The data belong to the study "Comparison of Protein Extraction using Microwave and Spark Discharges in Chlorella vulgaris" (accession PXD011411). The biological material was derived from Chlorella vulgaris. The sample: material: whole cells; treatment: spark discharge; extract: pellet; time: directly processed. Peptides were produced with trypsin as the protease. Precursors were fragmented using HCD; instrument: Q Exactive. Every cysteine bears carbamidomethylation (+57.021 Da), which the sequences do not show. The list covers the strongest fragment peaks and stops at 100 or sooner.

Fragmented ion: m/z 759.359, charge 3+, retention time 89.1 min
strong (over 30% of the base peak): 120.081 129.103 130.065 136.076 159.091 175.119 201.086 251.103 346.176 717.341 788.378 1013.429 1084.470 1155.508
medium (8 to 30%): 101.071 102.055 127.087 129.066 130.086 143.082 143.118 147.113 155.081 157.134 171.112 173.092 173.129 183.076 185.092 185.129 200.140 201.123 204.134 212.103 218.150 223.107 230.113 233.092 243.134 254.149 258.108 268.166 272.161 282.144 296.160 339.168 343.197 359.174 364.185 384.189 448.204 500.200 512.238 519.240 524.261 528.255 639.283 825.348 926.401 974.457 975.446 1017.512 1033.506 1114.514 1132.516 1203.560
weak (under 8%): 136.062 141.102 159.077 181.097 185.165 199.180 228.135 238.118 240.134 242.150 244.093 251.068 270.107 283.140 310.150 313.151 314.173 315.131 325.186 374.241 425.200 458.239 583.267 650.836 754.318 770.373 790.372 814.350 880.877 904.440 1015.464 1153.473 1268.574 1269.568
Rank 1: EALESAAGATTAAGTWAPTADDAK (90%)
Mods: none
Elemental formula: C96H150N26O38
Explained intensity: 35%
Backbone bonds with an ion: 11 of 23
Species: Chlorella vulgaris
Observed mass: 2275.055 Da
Order taken from the database: E1-A2, E4-A12, G14-T15, P18-T19
Marked peaks: 147.113 -> y(1), 218.150 -> y(2), 448.204 -> y(4), 519.240 -> y(5), 717.341 -> y(7), 359.174 -> y(7)++, 788.378 -> y(8), 974.457 -> y(9), 1132.516 -> y(11), 1203.560 -> y(12), 201.086 -> b(2), 314.173 -> b(3), 129.103 -> y(1)-H2O, 130.086 -> y(1)-NH3, 200.140 -> y(2)-H2O, 201.123 -> y(2)-NH3, 770.373 -> y(8)-H2O, 1114.514 -> y(11)-H2O, 183.076 -> b(2)-H2O, 296.160 -> b(3)-H2O, 425.200 -> b(4)-H2O, 512.238 -> b(5)-H2O, 583.267 -> b(6)-H2O, 102.055 -> a(1), 173.092 -> a(2), 212.103 -> SAA-H2O internal, 230.113 -> SAA internal, 500.200 -> PTADD internal, 159.091 -> W immonium